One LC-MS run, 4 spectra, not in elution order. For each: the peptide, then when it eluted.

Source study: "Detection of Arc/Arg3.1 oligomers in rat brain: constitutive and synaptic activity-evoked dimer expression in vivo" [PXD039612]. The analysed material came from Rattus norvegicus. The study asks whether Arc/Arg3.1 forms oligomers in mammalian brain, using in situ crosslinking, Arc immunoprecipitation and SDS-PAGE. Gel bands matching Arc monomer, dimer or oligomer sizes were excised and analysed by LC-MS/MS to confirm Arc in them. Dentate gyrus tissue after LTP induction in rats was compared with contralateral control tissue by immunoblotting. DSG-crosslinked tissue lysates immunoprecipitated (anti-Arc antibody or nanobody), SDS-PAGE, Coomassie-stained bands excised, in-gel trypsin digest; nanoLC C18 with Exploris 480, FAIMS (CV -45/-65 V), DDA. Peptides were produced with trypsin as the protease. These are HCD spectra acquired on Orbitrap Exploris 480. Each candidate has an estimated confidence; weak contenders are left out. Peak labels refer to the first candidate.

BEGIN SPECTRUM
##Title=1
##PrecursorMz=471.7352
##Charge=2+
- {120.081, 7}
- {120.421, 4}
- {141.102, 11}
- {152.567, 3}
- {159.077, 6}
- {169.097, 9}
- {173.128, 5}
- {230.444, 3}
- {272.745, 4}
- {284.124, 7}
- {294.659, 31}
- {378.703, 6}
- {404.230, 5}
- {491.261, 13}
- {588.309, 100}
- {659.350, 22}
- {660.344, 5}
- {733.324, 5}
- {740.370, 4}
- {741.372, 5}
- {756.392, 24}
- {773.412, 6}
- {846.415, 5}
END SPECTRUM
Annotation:
404.230	y(4)
491.261	y(5)
588.309	y(6)
294.659	y(6)++
659.350	y(7)
756.392	y(8)
378.703	y(8)++
284.124	b(3)
159.077	a(2)
141.102	internal-AP-CO
169.097	internal-AP
ID: DAPAPSAASR (confidence 0.99)
Retention time: 38.1 min

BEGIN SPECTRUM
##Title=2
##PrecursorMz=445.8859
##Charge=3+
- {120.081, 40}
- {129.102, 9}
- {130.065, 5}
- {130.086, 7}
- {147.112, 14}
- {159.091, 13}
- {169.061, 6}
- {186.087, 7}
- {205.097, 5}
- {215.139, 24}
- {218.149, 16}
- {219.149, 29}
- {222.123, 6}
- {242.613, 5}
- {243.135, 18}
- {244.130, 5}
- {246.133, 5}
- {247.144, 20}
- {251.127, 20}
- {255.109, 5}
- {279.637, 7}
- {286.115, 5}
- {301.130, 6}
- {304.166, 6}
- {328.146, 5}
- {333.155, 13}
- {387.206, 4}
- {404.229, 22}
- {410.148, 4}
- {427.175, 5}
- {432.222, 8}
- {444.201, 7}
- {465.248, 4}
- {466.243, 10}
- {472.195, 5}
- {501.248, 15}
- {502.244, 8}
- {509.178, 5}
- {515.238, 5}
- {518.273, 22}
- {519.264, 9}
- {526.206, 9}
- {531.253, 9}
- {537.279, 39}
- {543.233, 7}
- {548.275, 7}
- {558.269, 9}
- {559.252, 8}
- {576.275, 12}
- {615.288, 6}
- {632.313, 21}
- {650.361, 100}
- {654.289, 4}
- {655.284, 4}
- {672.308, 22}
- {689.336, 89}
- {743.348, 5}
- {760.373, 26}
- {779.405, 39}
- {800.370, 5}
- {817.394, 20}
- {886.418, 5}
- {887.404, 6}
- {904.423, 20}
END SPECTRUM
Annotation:
147.112	y(1)
218.149	y(2)
404.229	y(3)
518.273	y(4)
632.313	y(5)
689.336	y(6)
760.373	y(7)
817.394	y(8)
904.423	y(9)
247.144	b(2)
304.166	b(3)
432.222	b(4)
576.275	b(6)
129.102	y(1)-H2O
130.086	y(1)-NH3
387.206	y(3)-NH3
251.127	y(4)-NH3++
615.288	y(5)-NH3
672.308	y(6)-NH3
743.348	y(7)-NH3
886.418	y(9)-H2O
887.404	y(9)-NH3
444.201	y(9)-NH3++
501.248	b(5)-H2O
558.269	b(6)-H2O
559.252	b(6)-NH3
800.370	b(9)-H2O
219.149	a(2)
186.087	internal-GQ
205.097	internal-FG
286.115	internal-GNN
301.130	internal-NW
333.155	internal-FGQ
472.195	internal-GNNW
120.081	imm F
159.091	imm W
ID: VFGQSGAGNNWAK (confidence 0.99)
Retention time: 36.2 min

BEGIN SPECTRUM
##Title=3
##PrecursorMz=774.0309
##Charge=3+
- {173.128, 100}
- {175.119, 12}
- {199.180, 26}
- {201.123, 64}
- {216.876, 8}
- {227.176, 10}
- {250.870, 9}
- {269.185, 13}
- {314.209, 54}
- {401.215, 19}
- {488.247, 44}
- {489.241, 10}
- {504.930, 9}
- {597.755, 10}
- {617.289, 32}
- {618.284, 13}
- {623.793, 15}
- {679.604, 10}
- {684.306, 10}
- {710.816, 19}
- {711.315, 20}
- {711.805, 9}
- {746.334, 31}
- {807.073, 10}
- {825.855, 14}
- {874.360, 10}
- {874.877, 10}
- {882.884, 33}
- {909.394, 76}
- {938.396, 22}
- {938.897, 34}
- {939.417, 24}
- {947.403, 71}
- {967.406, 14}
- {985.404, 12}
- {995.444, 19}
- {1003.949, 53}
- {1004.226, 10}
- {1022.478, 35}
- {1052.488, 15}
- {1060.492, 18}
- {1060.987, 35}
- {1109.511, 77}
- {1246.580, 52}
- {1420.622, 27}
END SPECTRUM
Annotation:
175.119	y(1)
401.215	y(3)
488.247	y(4)
617.289	y(5)
746.334	y(6)
909.394	y(7)
1022.478	y(8)
1109.511	y(9)
1246.580	y(10)
623.793	y(10)++
1420.622	y(11)
710.816	y(11)++
825.855	y(13)++
882.884	y(14)++
947.403	y(15)++
1003.949	y(16)++
1060.492	y(17)++
201.123	b(2)
314.209	b(3)
874.360	y(14)-NH3++
938.396	y(15)-H2O++
938.897	y(15)-NH3++
995.444	y(16)-NH3++
173.128	a(2)
199.180	internal-LL-CO
227.176	internal-LL
711.315	y(11)++ isotope
1060.987	y(17)++ isotope
ID: SLLLENTEC[+71.0371]HSIYEESPER (confidence 0.90)
Retention time: 57.4 min

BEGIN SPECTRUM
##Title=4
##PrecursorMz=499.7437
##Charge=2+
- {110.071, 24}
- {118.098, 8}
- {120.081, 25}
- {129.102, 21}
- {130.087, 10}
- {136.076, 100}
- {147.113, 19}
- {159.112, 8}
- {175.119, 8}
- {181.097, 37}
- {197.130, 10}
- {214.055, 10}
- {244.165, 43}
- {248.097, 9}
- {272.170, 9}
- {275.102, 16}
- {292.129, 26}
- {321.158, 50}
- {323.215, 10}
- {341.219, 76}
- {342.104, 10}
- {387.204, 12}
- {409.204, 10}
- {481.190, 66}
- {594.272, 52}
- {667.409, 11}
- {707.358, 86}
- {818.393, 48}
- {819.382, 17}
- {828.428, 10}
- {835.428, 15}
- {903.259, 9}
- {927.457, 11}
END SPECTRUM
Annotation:
147.113	y(1)
321.158	y(2)
481.190	y(3)
594.272	y(4)
707.358	y(5)
292.129	b(2)
129.102	y(1)-H2O
130.087	y(1)-NH3
818.393	y(6)-NH3
275.102	b(2)-NH3
387.204	b(3)-H2O
136.076	imm Y
ID: YQLLC[+57.0215]C[+71.0371]K (confidence 0.90)
Retention time: 35.7 min